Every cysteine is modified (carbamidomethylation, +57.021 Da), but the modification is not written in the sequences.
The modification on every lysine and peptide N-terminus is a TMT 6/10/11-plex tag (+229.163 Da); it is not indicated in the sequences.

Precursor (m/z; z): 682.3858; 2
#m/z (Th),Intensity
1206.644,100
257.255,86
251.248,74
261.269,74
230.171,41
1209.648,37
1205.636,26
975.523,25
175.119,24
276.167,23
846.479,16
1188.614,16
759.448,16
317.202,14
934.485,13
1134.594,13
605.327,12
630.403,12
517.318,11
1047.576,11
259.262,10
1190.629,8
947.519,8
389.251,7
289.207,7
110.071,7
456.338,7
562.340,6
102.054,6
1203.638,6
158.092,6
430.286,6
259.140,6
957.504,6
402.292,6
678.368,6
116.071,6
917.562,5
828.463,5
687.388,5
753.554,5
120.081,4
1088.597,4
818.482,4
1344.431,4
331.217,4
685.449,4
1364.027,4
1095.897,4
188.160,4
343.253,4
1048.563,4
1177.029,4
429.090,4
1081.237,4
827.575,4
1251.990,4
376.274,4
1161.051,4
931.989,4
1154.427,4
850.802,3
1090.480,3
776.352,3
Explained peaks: {"230.171": "whole tag", "975.523": "b7", "175.119": "y1", "276.167": "y2", "846.479": "b6", "759.448": "b5", "317.202": "b1", "934.485": "y8", "605.327": "y5", "630.403": "b4", "517.318": "b3", "1047.576": "y9", "389.251": "y3", "289.207": "a1", "102.054": "Imm-E", "158.092": "y1-NH3", "430.286": "b2", "259.140": "y2-NH3", "957.504": "b7-H2O", "402.292": "a2", "828.463": "b6-H2O", "1088.597": "b8", "818.482": "a6"}
First choice: SISLESEITR
How sure: 0.99
PTMs: only the fixed ones
Elemental formula: C55[13C]4H103N14[15N]O21
Calculated mass: 1362.7557 Da
Neutral mass: 1362.757 Da
Order taken from the database: none

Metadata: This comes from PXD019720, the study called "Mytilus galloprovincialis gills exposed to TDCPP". Species: Mytilus galloprovincialis. Sample conditions: run type: fraction series; material: gills; mixed conditions: control, solvent control (acetone) and TDCPP 10 µg/L at 7 and 28 days; extract: high pH reversed-phase peptide fraction; fraction: fraction 3. Protein digestion was performed with trypsin. Instrument = LTQ Orbitrap Elite.